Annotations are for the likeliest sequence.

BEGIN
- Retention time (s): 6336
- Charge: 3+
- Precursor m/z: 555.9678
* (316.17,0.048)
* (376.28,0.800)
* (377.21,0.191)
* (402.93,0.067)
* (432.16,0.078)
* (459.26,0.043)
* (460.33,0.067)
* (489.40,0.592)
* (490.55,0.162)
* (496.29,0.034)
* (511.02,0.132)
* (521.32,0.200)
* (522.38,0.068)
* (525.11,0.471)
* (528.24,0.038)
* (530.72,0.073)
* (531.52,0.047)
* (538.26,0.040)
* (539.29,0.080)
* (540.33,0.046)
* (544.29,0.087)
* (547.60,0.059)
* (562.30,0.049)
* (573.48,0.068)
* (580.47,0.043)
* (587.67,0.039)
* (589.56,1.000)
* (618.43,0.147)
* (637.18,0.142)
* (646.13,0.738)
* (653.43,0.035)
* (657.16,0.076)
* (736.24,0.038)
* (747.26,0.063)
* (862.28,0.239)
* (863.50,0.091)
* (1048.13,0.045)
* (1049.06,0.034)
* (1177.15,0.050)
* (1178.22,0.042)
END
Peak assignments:
ion	m/z
y1	376.28
y1 isotope	377.21
y4^2	402.93
y5^2	460.33
y2	489.40
y2 isotope	490.55
b3	521.32
b3 isotope	522.38
y6^2 or b7^2	525.11
y7^2	573.48
b8-18^2	580.47
b8^2	589.56
y3 or b4	618.43
y9^2 or b9-18^2	637.18
b9^2	646.13
b5	747.26
b6	862.28
Shortlist:
#1 [+229.1629]-YGAPEDWELK[+229.1629]: 0.99
Molecular formula: C72[13C]8H118N14[15N]2O22; Explained intensity: 79%; Protein: Tubulin-specific chaperone E (TBCE, Q15813); Location: 425-434

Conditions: In terms of species, the sample is from Homo sapiens. Sample details: run type: fraction series; material: hiPSC-derived pancreatic endocrine cells and adult pancreatic islets (mixed in TMT pool); extract: basic pH reversed-phase peptide fraction. Proteins were cut into peptides with trypsin. Acquisition details: instrument Orbitrap Fusion, fragmentation CID. Fragment masses are of low resolution, good to about 0.5 m/z.